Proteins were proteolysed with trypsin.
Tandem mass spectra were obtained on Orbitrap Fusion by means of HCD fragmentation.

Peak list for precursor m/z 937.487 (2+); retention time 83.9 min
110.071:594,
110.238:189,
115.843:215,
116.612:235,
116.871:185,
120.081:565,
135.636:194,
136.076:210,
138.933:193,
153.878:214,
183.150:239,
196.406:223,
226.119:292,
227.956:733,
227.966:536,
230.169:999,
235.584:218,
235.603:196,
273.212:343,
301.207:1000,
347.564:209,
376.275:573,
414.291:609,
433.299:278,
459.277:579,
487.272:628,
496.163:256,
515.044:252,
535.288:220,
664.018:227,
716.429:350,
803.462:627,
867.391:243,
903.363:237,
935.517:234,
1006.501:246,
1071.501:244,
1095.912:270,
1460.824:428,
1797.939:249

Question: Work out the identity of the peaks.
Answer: [(301.207, "b1"), (230.169, "cleaved tag"), (487.272, "b3"), (803.462, "y5"), (459.277, "a3"), (376.275, "y1"), (716.429, "y4"), (273.212, "a1"), (433.299, "y2"), (1071.501, "b7")]

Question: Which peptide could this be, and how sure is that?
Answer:
1. [TMT6plex]-AGEPWWDSPWGK[TMT6plex] | confident

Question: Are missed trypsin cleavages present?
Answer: No missed cleavages.

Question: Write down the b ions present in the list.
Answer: b1, b3 and b7.